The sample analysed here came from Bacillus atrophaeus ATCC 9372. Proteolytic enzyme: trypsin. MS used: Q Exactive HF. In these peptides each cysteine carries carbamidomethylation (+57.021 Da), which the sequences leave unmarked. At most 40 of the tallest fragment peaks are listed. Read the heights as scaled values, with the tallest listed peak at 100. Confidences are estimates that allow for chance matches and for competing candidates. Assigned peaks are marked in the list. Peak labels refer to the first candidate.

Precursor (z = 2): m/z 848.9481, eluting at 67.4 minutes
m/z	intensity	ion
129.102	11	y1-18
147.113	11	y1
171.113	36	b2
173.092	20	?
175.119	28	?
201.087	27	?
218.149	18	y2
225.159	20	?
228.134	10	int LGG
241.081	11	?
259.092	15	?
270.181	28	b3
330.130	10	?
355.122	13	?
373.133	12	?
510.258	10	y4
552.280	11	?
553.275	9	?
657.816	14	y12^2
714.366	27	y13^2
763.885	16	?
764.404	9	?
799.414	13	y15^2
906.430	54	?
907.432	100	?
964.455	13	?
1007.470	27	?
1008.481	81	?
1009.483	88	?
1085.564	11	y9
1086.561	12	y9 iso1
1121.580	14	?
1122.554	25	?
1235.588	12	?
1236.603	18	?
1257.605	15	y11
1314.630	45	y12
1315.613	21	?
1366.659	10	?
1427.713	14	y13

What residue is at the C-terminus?
Residue: lysine (K).

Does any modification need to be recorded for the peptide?
The answer is no.

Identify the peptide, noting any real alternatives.
VAVLGGDGNKYIYEAK
Assignment confidence: high
Runners-up: none

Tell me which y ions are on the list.
y1, y2, y4, y9, y11, y12, y13 and y15.